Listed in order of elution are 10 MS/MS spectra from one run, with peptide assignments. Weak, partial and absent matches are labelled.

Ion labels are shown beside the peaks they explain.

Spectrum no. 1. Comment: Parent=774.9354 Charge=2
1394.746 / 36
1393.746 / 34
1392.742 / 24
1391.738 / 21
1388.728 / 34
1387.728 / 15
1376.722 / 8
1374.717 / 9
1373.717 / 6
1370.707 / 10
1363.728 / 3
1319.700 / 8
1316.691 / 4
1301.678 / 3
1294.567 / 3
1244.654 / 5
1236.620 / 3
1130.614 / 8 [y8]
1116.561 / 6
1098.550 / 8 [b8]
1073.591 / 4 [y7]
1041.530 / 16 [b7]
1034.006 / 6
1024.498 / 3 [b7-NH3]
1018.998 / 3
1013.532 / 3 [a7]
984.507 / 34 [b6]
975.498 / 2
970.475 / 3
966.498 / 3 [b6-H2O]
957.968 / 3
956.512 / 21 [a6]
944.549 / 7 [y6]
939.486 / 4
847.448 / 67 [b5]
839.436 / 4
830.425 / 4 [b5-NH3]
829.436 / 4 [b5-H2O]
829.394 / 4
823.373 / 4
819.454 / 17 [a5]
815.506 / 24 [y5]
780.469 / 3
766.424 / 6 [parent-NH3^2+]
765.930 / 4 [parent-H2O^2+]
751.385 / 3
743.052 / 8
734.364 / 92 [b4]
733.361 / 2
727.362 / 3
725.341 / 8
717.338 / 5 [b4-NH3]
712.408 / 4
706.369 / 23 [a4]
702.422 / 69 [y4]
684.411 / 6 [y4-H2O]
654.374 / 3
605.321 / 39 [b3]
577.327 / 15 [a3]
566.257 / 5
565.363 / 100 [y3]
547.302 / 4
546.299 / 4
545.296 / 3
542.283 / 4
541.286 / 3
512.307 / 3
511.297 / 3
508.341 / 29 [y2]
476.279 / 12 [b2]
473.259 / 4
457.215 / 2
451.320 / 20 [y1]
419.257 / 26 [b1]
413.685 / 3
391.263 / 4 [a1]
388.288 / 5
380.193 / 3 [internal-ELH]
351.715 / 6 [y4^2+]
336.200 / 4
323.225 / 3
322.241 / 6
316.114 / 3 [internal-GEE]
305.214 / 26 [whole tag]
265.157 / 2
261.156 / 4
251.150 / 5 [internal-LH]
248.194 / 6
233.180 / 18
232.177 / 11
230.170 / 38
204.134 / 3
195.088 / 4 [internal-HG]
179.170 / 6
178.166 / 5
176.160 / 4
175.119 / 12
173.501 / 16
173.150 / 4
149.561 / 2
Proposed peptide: (+304.21)-NGEELHGGK(+304.21) [firm, 99%]
Mods: a TMTpro tag on the N-terminus and a TMTpro tag on K9; Share of listed intensity explained: 60%; Backbone bonds with an ion: 8 of 8; Taxon: Rattus norvegicus; Neutral mass: 1547.856 Da; Order not shown by the fragments: none

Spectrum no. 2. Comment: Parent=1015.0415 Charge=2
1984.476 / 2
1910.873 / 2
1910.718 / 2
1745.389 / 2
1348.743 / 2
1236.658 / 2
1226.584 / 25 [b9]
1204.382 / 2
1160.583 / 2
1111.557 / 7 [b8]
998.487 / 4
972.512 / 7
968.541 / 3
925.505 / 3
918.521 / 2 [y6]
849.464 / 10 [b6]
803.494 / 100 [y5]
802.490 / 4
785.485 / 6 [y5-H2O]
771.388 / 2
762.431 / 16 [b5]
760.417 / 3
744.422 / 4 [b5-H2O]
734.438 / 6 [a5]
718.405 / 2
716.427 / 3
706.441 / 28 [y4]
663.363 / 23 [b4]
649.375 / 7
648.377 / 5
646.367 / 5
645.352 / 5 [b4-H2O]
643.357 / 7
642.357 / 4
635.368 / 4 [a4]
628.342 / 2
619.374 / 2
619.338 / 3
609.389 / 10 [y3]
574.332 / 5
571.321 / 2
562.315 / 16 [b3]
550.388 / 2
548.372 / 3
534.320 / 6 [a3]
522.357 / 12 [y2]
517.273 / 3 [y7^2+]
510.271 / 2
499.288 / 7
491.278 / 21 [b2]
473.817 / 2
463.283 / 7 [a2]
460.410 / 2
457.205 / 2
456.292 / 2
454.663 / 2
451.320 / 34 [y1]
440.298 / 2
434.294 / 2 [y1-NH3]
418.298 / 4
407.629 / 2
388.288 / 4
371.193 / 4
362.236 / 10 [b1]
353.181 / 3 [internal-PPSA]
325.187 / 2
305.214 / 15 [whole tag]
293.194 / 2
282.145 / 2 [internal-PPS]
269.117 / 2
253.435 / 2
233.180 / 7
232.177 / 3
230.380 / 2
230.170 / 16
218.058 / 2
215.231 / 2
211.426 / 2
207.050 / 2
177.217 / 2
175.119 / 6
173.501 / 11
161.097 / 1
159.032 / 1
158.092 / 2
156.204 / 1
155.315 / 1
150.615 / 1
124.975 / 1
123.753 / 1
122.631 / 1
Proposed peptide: (+304.21)-GEATVSFDDPPSAK(+304.21) [firm, 99%]
Mods: a TMTpro tag on the N-terminus and a TMTpro tag on K14; Share of listed intensity explained: 65%; Backbone bonds with an ion: 13 of 13; Neutral mass: 2028.068 Da; Order not shown by the fragments: none

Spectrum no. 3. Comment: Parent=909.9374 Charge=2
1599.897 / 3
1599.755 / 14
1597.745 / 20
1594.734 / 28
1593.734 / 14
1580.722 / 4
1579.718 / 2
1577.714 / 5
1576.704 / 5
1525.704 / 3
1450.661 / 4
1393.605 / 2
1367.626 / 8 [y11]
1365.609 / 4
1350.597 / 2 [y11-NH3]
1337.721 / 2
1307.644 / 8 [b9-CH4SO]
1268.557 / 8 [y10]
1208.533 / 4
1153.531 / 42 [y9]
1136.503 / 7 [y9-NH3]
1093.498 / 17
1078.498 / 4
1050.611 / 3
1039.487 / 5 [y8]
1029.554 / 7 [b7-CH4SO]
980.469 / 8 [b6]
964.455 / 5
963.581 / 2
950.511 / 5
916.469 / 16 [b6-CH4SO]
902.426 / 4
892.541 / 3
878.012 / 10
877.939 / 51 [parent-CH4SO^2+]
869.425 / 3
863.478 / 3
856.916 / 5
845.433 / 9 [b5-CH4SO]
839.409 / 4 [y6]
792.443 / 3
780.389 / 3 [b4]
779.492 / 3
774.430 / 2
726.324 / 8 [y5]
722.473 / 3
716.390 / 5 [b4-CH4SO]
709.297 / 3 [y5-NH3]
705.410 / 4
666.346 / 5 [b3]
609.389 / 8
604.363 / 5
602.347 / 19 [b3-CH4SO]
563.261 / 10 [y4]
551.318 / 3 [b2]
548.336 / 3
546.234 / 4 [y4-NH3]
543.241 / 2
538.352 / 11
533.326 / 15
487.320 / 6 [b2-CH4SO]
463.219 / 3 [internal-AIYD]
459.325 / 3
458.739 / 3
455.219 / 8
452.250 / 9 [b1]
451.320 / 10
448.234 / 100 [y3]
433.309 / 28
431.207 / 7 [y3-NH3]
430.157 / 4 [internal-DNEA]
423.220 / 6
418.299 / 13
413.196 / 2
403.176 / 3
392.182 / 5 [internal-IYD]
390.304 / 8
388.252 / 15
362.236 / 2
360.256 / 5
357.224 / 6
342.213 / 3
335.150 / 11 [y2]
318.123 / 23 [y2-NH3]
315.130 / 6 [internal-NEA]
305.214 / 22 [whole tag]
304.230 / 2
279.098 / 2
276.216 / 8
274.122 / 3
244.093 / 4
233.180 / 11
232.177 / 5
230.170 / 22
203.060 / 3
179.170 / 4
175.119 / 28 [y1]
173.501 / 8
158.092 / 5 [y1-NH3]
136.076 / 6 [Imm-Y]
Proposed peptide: (+304.21)-M(+15.99)VDNEAIYDIC(+57.02)R [firm, 99%]
Mods: a TMTpro tag on the N-terminus, oxidation on M1 and carbamidomethylation on C11; Share of listed intensity explained: 53%; Backbone bonds with an ion: 10 of 11; Neutral mass: 1817.860 Da; Order not shown by the fragments: E5-A6

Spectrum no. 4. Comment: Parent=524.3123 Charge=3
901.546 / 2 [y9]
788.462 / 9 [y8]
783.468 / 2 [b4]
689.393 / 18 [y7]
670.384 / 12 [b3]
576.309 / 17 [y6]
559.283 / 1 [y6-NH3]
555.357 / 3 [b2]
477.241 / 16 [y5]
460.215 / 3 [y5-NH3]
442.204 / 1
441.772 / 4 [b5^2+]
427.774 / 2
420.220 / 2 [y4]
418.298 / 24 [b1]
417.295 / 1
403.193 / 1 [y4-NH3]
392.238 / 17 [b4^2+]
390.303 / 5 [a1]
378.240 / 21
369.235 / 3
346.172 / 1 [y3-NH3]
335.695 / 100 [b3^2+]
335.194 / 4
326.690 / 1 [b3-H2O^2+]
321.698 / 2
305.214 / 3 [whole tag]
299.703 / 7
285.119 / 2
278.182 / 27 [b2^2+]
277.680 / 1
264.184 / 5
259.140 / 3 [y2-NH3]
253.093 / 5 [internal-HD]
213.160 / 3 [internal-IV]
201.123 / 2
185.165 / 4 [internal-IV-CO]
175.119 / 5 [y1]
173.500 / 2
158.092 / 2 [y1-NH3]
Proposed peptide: (+304.21)-IHDIVLVGGSTR [fair, 70%]; alternatively (+304.21)-IHDLVLVGGSTR [speculative, 30%]
Neutral mass: 1569.915 Da

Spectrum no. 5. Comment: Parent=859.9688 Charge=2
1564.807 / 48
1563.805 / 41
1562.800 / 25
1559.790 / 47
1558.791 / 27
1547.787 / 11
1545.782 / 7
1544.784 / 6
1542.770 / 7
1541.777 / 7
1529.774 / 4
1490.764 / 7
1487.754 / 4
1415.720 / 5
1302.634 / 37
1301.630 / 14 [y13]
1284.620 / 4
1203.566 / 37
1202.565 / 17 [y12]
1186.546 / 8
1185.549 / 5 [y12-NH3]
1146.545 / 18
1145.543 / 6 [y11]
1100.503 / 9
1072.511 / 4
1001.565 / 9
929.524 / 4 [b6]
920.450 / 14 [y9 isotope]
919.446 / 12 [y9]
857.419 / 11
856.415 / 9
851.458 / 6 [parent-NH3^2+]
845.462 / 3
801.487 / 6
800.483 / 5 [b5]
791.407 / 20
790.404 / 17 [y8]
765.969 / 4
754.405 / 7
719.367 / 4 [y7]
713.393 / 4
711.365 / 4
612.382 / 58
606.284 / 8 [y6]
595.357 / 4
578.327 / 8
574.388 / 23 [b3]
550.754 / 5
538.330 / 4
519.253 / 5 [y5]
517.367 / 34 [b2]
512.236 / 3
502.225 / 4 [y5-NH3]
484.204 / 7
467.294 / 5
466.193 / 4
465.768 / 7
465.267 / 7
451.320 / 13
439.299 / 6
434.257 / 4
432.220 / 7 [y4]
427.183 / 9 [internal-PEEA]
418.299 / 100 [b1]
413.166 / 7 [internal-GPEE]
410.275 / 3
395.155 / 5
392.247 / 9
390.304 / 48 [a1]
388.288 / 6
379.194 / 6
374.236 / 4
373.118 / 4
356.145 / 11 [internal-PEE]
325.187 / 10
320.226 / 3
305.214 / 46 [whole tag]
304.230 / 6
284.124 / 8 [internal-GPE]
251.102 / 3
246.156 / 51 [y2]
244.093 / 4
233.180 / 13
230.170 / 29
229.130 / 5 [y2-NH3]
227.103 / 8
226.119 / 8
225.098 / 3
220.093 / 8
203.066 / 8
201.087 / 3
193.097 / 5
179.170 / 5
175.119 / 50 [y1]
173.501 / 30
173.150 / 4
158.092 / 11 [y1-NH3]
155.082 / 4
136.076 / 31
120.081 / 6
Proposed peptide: (+304.21)-LVGPEEALSSGEAR [firm, 99%]
Mods: a TMTpro tag on the N-terminus; Share of listed intensity explained: 40%; Backbone bonds with an ion: 11 of 13; Taxon: Rattus norvegicus; Neutral mass: 1717.923 Da; Order not shown by the fragments: P4-E5, G11-E12

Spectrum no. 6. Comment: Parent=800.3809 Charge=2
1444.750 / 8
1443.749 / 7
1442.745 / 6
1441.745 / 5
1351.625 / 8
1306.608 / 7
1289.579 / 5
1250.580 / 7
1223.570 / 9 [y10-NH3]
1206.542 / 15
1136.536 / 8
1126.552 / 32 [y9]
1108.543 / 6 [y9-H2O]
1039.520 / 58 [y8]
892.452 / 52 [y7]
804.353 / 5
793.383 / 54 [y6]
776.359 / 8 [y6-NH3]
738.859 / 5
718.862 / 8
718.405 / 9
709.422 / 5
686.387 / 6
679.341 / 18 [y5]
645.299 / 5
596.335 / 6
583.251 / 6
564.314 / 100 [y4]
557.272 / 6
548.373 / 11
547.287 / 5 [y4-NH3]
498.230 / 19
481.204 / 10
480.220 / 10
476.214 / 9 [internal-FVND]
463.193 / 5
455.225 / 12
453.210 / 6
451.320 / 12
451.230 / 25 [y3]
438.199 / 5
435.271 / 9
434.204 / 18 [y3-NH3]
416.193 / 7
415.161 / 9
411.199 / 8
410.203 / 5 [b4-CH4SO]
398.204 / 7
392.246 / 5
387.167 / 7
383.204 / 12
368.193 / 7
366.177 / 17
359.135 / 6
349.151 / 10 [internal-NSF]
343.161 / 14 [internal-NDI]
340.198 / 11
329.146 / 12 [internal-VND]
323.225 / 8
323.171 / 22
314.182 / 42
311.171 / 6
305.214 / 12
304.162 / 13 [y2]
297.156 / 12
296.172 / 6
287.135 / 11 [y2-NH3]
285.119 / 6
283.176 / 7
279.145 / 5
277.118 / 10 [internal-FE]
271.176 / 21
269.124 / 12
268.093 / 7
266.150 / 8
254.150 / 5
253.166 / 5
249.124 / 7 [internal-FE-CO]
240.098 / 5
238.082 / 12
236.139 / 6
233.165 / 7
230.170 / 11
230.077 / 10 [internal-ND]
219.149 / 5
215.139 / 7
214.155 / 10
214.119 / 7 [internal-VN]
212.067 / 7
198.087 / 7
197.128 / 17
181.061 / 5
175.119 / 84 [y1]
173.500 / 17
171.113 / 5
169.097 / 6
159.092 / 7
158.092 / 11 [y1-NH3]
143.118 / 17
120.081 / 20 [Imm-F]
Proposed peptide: (+42.01)-GIM(+15.99)NSFVNDIFER [good, 90%]
Mods: acetylation on the N-terminus and oxidation on M3; Share of listed intensity explained: 48%; Backbone bonds with an ion: 9 of 12; Neutral mass: 1598.747 Da; Order not shown by the fragments: G1-N4

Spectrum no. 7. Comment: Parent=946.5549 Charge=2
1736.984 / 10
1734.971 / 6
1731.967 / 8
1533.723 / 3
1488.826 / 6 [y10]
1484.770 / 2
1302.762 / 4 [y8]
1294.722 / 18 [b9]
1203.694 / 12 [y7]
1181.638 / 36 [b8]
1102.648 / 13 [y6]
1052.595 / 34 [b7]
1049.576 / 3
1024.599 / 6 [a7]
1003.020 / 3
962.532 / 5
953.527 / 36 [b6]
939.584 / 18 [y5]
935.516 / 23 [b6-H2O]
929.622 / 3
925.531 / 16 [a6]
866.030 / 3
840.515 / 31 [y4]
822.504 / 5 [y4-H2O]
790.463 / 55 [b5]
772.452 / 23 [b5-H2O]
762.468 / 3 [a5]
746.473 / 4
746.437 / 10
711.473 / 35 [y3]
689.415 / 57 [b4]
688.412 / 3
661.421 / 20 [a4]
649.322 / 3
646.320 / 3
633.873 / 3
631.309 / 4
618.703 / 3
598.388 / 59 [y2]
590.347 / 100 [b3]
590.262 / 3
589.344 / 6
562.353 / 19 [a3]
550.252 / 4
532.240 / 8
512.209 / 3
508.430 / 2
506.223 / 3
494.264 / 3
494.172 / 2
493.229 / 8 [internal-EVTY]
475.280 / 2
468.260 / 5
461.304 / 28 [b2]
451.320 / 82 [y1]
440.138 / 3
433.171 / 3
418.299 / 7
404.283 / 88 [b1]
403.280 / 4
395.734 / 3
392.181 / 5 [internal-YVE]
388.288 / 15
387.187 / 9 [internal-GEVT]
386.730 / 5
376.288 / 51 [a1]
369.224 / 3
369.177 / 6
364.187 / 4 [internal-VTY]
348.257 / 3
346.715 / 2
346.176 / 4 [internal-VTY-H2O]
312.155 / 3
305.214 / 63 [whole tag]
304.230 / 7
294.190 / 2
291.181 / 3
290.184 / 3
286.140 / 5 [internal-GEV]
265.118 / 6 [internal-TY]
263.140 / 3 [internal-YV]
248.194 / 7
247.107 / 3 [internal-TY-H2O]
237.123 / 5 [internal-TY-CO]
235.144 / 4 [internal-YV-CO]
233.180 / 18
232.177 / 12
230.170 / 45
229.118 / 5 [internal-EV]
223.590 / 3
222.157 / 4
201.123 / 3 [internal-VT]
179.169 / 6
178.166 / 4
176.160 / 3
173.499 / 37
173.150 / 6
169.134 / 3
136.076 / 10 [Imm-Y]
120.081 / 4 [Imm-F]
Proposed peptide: (+304.21)-VGEVTYVELFK(+304.21) [firm, 99%]
Mods: a TMTpro tag on the N-terminus and a TMTpro tag on K11; Share of listed intensity explained: 75%; Backbone bonds with an ion: 10 of 10; Neutral mass: 1891.095 Da; Order not shown by the fragments: none

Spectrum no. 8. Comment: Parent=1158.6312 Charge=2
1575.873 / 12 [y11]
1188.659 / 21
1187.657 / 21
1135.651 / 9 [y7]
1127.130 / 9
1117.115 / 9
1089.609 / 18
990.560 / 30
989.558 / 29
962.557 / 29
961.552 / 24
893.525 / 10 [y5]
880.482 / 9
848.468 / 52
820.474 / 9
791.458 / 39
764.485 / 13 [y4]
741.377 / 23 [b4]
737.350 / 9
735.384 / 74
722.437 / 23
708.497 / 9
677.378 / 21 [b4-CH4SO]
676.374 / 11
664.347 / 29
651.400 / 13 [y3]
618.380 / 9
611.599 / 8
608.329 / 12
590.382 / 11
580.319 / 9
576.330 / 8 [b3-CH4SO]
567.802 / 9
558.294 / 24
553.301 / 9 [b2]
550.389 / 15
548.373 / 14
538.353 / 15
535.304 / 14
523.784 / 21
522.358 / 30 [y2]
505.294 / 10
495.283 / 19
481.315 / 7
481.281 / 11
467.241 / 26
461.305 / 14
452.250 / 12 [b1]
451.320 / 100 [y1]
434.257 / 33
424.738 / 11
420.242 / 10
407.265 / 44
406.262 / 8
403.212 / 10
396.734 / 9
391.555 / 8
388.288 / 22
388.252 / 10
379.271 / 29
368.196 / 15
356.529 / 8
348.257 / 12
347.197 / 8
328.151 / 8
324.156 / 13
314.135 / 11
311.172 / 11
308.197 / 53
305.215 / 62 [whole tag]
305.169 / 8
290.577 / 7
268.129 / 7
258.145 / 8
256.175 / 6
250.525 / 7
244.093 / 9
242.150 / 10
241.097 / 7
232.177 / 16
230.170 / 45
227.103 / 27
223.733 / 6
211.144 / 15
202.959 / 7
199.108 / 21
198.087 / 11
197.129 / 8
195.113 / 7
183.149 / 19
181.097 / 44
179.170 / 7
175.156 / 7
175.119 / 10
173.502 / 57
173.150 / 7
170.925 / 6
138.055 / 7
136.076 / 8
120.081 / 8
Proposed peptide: (+304.21)-M(+15.99)TSTPETLLEEIEAK(+304.21) [good, 90%]
Mods: a TMTpro tag on the N-terminus, oxidation on M1 and a TMTpro tag on K15; Share of listed intensity explained: 18%; Backbone bonds with an ion: 9 of 14; Taxon: Rattus norvegicus; Neutral mass: 2315.248 Da; Order not shown by the fragments: S3-T4, P5-L8, L9-E10

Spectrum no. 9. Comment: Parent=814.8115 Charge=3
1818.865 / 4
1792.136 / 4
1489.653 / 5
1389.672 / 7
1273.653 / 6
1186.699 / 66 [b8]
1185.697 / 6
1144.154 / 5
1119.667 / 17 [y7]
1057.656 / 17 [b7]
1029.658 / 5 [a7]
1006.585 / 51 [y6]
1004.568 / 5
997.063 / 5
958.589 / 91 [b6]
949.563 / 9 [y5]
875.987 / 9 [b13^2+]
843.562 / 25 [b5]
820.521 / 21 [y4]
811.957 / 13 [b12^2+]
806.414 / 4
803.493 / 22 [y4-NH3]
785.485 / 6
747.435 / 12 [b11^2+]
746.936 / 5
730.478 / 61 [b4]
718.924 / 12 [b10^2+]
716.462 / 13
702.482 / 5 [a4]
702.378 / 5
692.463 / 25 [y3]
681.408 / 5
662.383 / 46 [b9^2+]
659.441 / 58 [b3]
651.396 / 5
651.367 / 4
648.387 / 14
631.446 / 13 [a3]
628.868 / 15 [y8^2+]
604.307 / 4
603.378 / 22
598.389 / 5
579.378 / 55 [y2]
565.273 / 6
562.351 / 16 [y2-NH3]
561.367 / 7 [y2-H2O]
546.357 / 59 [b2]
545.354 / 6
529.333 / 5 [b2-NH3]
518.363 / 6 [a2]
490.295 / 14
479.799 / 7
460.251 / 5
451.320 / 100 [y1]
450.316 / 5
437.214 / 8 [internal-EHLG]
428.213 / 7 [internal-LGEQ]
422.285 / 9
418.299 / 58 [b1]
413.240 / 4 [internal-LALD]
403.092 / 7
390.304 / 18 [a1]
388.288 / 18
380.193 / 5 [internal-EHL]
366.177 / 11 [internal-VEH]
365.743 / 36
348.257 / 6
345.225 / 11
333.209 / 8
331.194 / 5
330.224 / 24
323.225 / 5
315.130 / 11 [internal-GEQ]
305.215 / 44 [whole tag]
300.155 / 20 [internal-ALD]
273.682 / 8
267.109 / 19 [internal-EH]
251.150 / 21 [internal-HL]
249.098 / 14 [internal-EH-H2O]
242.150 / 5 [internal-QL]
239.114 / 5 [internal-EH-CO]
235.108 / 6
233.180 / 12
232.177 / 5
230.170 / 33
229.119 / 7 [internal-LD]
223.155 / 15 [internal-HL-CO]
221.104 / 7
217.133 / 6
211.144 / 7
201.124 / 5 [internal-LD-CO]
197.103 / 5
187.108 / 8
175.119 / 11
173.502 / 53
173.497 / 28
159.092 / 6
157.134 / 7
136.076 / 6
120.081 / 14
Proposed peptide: (+304.21)-LQLALDVEHLGEQIQK(+304.21) [firm, 99%]
Mods: a TMTpro tag on the N-terminus and a TMTpro tag on K16; Share of listed intensity explained: 68%; Backbone bonds with an ion: 15 of 15; Taxon: Rattus norvegicus; Neutral mass: 2441.413 Da; Order not shown by the fragments: none

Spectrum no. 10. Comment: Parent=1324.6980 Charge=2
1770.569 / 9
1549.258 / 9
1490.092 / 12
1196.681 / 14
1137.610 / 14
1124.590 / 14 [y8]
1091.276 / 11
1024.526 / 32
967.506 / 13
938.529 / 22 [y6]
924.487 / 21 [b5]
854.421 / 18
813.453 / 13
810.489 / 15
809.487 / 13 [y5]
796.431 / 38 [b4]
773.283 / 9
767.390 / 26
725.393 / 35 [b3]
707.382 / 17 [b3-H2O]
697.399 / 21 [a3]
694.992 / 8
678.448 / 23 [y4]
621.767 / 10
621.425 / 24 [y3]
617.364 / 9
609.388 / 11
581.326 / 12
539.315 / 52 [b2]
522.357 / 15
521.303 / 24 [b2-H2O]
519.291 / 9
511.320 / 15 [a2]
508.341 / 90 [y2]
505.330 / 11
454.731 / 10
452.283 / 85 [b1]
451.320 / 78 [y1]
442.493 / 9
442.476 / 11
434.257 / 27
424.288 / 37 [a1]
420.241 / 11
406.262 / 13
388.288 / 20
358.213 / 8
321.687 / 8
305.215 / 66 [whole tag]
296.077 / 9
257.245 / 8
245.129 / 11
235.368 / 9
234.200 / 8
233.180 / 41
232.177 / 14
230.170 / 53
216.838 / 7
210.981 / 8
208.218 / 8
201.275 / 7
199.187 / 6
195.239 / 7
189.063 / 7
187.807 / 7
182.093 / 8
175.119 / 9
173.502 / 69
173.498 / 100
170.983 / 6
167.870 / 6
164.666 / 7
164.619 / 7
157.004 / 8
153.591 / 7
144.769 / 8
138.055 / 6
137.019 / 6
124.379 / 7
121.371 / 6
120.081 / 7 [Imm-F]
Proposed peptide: (+304.21)-FSWAQGTDTILADEMGLGK(+304.21) [firm, 99%]
Mods: a TMTpro tag on the N-terminus and a TMTpro tag on K19; Share of listed intensity explained: 44%; Backbone bonds with an ion: 12 of 18; Neutral mass: 2647.381 Da; Order not shown by the fragments: G6-L11, A12-D13

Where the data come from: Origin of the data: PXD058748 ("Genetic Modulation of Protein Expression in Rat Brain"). The material is from Rattus norvegicus. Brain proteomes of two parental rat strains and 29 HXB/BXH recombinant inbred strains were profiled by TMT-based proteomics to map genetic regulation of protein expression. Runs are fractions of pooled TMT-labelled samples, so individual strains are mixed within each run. Recorded for this sample: material: whole brain. The proteins had been digested by trypsin. Acquisition details: instrument Orbitrap Fusion, fragmentation HCD.